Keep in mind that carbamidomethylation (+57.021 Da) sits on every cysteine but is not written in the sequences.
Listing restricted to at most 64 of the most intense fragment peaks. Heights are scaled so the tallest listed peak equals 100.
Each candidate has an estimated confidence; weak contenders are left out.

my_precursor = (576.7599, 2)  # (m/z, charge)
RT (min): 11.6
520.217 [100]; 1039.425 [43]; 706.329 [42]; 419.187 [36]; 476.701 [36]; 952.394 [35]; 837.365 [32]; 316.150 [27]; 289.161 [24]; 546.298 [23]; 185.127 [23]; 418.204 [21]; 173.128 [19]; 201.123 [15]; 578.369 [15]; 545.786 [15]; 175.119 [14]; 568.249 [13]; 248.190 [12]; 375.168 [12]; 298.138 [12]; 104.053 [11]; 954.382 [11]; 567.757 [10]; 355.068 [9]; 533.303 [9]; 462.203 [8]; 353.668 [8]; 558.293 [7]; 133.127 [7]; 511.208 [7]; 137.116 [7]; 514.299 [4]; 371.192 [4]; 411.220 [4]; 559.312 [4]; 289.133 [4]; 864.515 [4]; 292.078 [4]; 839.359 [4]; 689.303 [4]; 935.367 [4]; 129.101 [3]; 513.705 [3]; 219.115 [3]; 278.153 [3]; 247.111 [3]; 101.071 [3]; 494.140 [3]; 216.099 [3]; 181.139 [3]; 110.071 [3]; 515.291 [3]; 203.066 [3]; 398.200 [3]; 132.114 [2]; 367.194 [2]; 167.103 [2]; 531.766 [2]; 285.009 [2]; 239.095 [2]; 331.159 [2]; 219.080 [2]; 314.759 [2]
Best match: ISDMCKENR [near certain, 99%]
Calculated monoisotopic mass: 1151.5063 Da
Matched intensity: 72%
Bond coverage: 8 of 8
From protein: DNA replication licensing factor MCM2 (MCM2, P49736)
Protein's organism: Homo sapiens
Precursor neutral mass: 1151.505 Da
Order taken from the database: none
Fragment ions: Imm-M (104.053), a2 (173.128), y1 (175.119), b2 (201.123), int SD (203.066), int CK (289.133), y2 (289.161), int MC (292.078), b3-H2O (298.138), b3 (316.150), y5^2 (353.668), y3 (418.204), y6^2 (419.187), y7^2 (476.701), int SDMC (494.140), y8-H2O^2 (511.208), y8^2 (520.217), y4 (546.298), p-H2O^2 (567.757), p-NH3^2 (568.249), y5-NH3 (689.303), y5 (706.329), y6 (837.365), y7-NH3 (935.367), y7 (952.394), y8 (1039.425)

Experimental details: The biological source of the sample is Homo sapiens. Recorded for this sample: extract: whole proteome; method: triplex SILAC (light/medium/heavy), basic reversed-phase fractionation, Q Exactive; silac mix: light lenalidomide 1 uM, medium lenalidomide 10 uM, heavy DMSO; fraction: 10. Digested with trypsin. The fragmentation method was HCD.